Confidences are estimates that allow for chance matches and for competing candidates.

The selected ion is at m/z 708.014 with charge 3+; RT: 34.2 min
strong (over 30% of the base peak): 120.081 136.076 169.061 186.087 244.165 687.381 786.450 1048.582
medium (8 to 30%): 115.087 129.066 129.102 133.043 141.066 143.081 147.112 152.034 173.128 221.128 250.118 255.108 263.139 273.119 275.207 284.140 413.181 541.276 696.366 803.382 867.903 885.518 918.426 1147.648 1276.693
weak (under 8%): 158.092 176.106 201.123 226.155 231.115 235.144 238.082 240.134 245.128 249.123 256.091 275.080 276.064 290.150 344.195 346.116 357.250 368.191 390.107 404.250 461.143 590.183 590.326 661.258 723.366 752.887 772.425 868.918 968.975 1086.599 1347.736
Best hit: GQSLDC[+57.0215]NAEVYVVPWEKK
Confidence in the match: 99%
Chemical formula: C94H144N24O30S | Monoisotopic mass: 2121.0201 Da | Backbone bonds with an ion: 15 of 17 | Organism: Homo sapiens
Peak labels: 129.10 y1-18; 133.04 imm C(cam); 136.08 imm Y; 147.11 y1; 158.09 a2; 169.06 b2-17; 173.13 SL-28 internal; 186.09 b2; 201.12 SL internal; 235.14 VY-28 internal; 255.11 b3-18; 256.09 b3-17; 263.14 VY internal; 273.12 b3; 275.08 C[+57.0215]N internal; 275.21 y2; 276.06 DC[+57.0215] internal; 284.14 PW internal; 344.20 y5^2; 346.12 C[+57.0215]NA internal; 368.19 b4-18; 390.11 DC[+57.0215]N internal; 404.25 y3; 413.18 PWE internal; 461.14 DC[+57.0215]NA internal; 541.28 PWEK internal; 590.33 y4; 661.26 b6; 687.38 y5; 786.45 y6; 868.92 y14^2; 885.52 y7; 968.98 y16^2; 1048.58 y8; 1147.65 y9; 1276.69 y10; 1347.74 y11

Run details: The sample is from Homo sapiens. Sample details: material: urine; clinical group: healthy; extract: protein fraction (ultrafiltration retentate, digested); fraction: fraction 6; method: LC-MS/MS, Q Exactive. Precursor fragmentation: HCD.